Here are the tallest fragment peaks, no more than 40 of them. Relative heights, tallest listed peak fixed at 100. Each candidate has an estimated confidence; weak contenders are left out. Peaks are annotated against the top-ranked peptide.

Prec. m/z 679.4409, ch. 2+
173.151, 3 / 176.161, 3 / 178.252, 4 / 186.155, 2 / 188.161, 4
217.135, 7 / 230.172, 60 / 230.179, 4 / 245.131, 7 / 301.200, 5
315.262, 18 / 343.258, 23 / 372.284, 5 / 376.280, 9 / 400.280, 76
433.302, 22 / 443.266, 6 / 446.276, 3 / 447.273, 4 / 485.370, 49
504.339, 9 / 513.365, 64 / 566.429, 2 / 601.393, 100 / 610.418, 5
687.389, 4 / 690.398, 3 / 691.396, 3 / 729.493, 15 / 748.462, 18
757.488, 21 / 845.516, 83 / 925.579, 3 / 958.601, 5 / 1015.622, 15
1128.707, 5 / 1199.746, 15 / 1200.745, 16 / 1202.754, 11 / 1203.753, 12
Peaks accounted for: 217.135 -> int. PF-CO | 230.172 -> tag ion | 245.131 -> int. PF | 301.200 -> y_4++ | 315.262 -> a_1 | 343.258 -> b_1 | 372.284 -> a_2 | 376.280 -> y_1 | 400.280 -> b_2 | 433.302 -> y_2 | 485.370 -> a_3 | 504.339 -> y_3 | 513.365 -> b_3 | 601.393 -> y_4 | 610.418 -> b_4 | 729.493 -> a_5 | 748.462 -> y_5 | 757.488 -> b_5 | 845.516 -> y_6 | 925.579 -> b_7 | 958.601 -> y_7 | 1015.622 -> y_8
Leading candidate: (+229.16)-LGLPFPAGK(+229.16), 99%
PTMs: a TMT 6/10/11-plex tag on the N-terminus and a TMT 6/10/11-plex tag on K9 | Molecular formula: C60[13C]8H110N12[15N]2O14 | Calculated mass: 1356.8535 Da | Explained intensity: 86% | Backbone bonds with an ion: 8 of 8 | Species: Desulfitobacterium hafniense | Residues the ladder does not order: none

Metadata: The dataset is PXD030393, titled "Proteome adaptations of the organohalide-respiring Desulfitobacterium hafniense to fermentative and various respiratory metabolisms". The material is from Desulfitobacterium hafniense DCB-2. Sample conditions: strain: DCB-2; material: cells; extract: OFF-Gel peptide fraction; fraction: 12. The proteins were cleaved with trypsin. Measured on Orbitrap Fusion Lumos (HCD).